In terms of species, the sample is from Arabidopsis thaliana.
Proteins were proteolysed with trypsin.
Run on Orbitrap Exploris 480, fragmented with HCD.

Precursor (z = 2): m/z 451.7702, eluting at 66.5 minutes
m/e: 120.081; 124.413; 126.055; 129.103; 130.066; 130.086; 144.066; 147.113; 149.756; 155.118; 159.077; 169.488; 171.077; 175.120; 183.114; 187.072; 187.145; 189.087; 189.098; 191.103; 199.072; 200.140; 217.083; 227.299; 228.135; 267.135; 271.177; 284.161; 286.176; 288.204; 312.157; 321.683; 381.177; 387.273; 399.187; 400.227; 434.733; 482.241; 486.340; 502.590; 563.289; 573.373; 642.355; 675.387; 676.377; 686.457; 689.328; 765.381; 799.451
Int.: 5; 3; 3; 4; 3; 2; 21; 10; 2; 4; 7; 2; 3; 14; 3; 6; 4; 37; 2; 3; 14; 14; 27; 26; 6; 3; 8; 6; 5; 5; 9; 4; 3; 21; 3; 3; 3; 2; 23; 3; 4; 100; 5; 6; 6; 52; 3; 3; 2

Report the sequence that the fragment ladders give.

The precursor, m/z 451.7702 with charge state 2+, has neutral mass 901.526 Da.

y ladder from the C-terminus, baseline water + proton = 19.018:
y1 175.120: +156.102 = R
y2 288.204: +113.084 = L/I
y3 387.273: +99.069 = V
y4 486.340: +99.067 = V
y5 573.373: +87.033 = S
y6 686.457: +113.084 = L/I
From the last y ion up to MH+: 216.08 = a gap (could be D + T, or E + S, in either order)

The steps fix [gap 216.08]LSVVLR, where a mass stands for residues that they leave open. L is written for L/I.

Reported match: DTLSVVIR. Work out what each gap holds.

216.08 Da is DT, whose residues add up to 216.075.
Peptide mass: 901.523 Da (calculated).

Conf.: confident, 99%
Fragment matches:
175.120 y1
288.204 y2
387.273 y3
486.340 y4
573.373 y5
686.457 y6
217.083 b2
271.177 y2-17
199.072 b2-18
312.157 b3-18
399.187 b4-18
189.087 a2
286.176 int SVV